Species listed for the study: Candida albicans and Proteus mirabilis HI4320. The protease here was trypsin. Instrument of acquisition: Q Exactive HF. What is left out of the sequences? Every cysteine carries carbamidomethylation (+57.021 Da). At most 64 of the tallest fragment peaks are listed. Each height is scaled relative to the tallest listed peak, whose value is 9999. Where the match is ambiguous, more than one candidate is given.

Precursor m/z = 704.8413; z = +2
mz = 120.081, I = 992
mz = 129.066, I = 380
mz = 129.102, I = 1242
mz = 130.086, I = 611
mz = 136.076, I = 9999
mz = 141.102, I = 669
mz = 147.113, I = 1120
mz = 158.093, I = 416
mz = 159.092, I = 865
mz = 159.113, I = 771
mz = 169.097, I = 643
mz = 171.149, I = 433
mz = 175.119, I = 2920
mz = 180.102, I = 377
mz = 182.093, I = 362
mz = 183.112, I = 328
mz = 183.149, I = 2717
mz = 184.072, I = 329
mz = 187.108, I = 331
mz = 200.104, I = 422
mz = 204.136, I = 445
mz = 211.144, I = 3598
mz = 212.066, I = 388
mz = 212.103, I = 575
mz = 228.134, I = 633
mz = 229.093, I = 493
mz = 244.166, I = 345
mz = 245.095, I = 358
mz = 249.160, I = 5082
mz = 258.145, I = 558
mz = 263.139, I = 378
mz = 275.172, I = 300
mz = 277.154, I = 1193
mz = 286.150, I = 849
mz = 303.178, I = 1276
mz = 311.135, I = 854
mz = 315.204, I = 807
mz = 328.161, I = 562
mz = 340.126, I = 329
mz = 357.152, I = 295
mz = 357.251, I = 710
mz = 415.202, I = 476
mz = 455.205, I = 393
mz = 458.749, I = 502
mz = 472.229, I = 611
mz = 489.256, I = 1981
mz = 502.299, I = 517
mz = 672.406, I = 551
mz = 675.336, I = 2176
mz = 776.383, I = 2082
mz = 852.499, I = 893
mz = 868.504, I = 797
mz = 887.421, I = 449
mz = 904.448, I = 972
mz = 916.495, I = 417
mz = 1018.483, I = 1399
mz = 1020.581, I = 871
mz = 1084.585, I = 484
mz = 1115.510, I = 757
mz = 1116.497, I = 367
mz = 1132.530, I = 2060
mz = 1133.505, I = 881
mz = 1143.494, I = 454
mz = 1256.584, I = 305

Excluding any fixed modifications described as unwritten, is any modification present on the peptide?
No.

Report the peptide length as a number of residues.
A total of 10 residues.

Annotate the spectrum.
175.119 (y1+), 303.178 (y2+), 489.256 (y3+), 675.336 (y4+), 776.383 (y5+), 904.448 (y6+), 1018.483 (y7+), 1132.530 (y8+), 277.154 (b2+), 158.093 (y1-NH3+), 286.150 (y2-NH3+), 472.229 (y3-NH3+), 887.421 (y6-NH3+), 1115.510 (y8-NH3+), 249.160 (a2+), 228.134 (int(LN)), 229.093 (int(NN)), 357.152 (int(NNQ)), 136.076 (immonium Y), 159.092 (immonium W)

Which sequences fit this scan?
YLNNQTWWQR [very strong]

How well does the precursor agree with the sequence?
From the calculated m/z, 704.8415, an error of -0.2 ppm follows.

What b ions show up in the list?
b2.